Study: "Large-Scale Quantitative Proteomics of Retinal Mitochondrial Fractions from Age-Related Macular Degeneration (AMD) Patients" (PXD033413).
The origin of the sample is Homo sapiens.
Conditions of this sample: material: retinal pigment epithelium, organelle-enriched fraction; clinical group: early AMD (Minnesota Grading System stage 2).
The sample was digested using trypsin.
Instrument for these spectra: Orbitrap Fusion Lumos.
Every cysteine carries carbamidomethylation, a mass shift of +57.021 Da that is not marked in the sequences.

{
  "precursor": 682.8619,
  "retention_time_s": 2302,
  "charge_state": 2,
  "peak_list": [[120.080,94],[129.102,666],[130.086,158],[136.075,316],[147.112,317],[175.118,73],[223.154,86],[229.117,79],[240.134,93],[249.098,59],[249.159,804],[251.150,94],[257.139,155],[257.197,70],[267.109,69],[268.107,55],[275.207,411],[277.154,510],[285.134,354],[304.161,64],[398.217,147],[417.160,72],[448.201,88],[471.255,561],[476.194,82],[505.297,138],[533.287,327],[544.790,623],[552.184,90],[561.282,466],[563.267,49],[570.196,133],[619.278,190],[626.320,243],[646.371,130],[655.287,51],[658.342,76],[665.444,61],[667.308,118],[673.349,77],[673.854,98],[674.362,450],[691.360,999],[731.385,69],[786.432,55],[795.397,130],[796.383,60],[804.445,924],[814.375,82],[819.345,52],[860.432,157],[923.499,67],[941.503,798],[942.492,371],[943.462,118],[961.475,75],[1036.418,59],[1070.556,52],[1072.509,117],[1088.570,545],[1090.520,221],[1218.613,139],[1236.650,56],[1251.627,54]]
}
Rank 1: LYFHIGETEKK
Confidence: 0.99
Close rivals: none close
Modifications: none
Chemical formula: C64H97N15O18
Calculated mass: 1363.7136 Da
Precursor error: -3.2 ppm
Share of listed intensity explained: 84%
Backbone bonds with an ion: 10 of 10
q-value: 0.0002
Source protein: Transmembrane emp24 domain-containing protein 9 (TMED9, Q9BVK6)
Residues: 38-48
Protein's organism: Homo sapiens
Fragment matches:
691.360 y6
804.445 y7
249.159 a2
941.503 y8
129.102 y1-H2O
544.790 y9^2
471.255 y8^2
1088.570 y9
277.154 b2
561.282 b4
674.362 b5
275.207 y2
285.134 internal FH
533.287 a4
147.112 y1
136.075 Y immonium
626.320 y10^2
1090.520 b9
130.086 y1-NH3
860.432 b7
257.139 internal FH-CO
398.217 internal FHI
1218.613 b10
505.297 y4
646.371 a5
943.462 b8-H2O
1072.509 b9-H2O
673.854 parent-H2O^2
120.080 F immonium
251.150 internal HI
223.154 internal HI-CO
673.349 y6-H2O
961.475 b8
417.160 internal GETE
257.197 y2-H2O
731.385 b6
923.499 y8-H2O
786.432 y7-H2O
1251.627 y10
1070.556 y9-H2O